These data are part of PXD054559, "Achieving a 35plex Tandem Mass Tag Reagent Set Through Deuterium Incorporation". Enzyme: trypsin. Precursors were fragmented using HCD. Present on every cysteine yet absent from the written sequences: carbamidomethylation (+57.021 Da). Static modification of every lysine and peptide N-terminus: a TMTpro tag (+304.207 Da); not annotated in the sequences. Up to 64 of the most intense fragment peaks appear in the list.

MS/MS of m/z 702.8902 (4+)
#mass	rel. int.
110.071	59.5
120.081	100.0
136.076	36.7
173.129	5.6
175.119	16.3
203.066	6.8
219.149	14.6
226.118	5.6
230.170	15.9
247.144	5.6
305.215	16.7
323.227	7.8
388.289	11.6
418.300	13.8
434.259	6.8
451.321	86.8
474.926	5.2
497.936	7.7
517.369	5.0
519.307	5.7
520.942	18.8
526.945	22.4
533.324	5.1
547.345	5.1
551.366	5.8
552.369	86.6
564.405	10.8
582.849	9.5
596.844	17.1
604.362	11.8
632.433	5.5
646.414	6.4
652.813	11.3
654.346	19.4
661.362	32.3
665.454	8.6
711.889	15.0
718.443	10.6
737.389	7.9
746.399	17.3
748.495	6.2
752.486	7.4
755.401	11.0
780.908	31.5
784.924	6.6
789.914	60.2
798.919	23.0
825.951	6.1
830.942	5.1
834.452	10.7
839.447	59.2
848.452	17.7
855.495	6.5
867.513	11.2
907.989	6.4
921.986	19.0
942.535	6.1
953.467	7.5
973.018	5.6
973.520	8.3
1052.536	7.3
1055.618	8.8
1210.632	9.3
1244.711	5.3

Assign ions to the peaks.
y1: 451.321
y2: 552.369
y3: 665.454
y4: 752.486
y5: 867.513
y5(2+): 434.259
b1: 418.300
b2: 517.369
b4: 718.443
b5: 855.495
b6: 942.535
b7: 1055.618
b8(2+): 596.844
b9(2+): 661.362
b10(2+): 711.889
b10(3+): 474.926
b11(2+): 755.401
b12(2+): 798.919
b13(2+): 848.452
b14(2+): 921.986
b7-18(2+): 519.307
b11-18(2+): 746.399
b12-18(2+): 789.914
b13-18(2+): 839.447
internal DS: 203.066
internal VF-28: 219.149
internal VF: 247.144
immonium H: 110.071
immonium F: 120.081
whole tag: 305.215

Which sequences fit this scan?
LVSNHSLHETSSVFVDSLTK
Probability correct: 0.99

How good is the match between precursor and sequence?
Expected m/z 702.8901; deviation +0.1 ppm.

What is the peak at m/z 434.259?
The ion y5(2+) accounts for m/z 434.259: the last 5 residues (DSLTK), charge 2+.

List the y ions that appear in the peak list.
y1, y2, y3, y4 and y5.

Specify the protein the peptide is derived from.
Filamin-A (FLNA, P21333), residues 2521 to 2540.